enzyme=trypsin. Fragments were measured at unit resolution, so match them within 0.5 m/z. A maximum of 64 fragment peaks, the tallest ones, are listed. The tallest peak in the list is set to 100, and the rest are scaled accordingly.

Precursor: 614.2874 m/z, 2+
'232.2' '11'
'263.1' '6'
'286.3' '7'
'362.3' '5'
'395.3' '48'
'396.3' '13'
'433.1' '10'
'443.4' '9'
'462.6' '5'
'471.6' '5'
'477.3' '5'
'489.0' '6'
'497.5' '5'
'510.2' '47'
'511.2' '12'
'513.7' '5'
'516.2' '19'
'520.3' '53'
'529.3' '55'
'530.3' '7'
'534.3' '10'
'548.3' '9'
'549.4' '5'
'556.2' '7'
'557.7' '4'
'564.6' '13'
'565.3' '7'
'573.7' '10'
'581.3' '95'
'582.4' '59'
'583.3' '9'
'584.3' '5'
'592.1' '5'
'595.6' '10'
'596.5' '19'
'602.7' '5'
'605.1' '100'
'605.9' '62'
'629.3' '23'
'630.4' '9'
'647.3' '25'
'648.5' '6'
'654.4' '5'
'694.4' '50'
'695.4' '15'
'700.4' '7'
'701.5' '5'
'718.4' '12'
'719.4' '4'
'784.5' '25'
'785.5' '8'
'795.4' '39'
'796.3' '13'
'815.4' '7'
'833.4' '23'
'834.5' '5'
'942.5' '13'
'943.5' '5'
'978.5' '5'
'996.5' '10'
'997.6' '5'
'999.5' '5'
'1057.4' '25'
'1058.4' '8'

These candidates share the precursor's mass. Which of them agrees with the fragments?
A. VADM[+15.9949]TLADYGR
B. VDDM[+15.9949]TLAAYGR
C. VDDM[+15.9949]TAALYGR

VADM[+15.9949]TLADYGR, listed as A.

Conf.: 99%
Peak assignments: p-H2O++ = 605.1 | y5 = 581.3 | y9++ = 529.3 | y6 = 694.4 | y3 = 395.3 | y4 = 510.2 | y7 = 795.4 | b6 = 647.3 | y9 = 1057.4 | b6-H2O = 629.3 | b8 = 833.4 | b5-H2O = 516.2 | y6 isotope = 695.4 | y7 isotope = 796.3 | y8 = 942.5 | y3 isotope = 396.3 | b7 = 718.4 | y4 isotope = 511.2 | y2 = 232.2 | b9 = 996.5 | b4 = 433.1 | b5 = 534.3 | b6-H2O isotope = 630.4 | y9 isotope = 1058.4 | b7-H2O = 700.4 | b3 = 286.3 | b8-H2O = 815.4 | b6 isotope = 648.5 | y8 isotope = 943.5 | b8 isotope = 834.5 | b9 isotope = 997.6 | b9-H2O = 978.5 | b7 isotope = 719.4